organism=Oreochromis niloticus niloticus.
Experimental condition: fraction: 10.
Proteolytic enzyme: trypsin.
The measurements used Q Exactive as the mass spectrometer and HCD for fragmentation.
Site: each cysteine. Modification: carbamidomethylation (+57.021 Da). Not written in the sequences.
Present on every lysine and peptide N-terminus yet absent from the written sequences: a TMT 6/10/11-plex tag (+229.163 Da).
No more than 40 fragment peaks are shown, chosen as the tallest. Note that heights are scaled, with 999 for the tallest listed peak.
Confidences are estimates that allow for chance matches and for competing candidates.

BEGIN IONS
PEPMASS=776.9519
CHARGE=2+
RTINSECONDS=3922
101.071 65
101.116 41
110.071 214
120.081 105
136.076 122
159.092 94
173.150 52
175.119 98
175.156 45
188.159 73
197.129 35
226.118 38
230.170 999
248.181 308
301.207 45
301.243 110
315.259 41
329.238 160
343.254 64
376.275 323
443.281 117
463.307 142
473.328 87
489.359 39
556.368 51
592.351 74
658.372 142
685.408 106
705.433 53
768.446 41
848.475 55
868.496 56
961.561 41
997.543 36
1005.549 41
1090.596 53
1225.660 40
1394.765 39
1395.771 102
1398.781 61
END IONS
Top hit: VNLEYLESK, probability 99%
Theoretical neutral mass: 1551.8914 Da | Intensity explained: 58% | Bond coverage: 8 of 8 | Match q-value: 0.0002 | Protein: Armadillo like helical domain containing 3 (ARMH3, I3KRC3) | Observed mass: 1551.889 Da | Order not shown by the fragments: none
Ion assignments: y1 at 376.275; y2 at 463.307; y3 at 592.351; y4 at 705.433; y5 at 868.496; y6 at 997.543; b1 at 329.238; b2 at 443.281; b3 at 556.368; b4 at 685.408; b5 at 848.475; b6 at 961.561; b7 at 1090.596; a1 at 301.243; precursor-NH3²⁺ at 768.446; imm Y at 136.076; tag ion at 230.170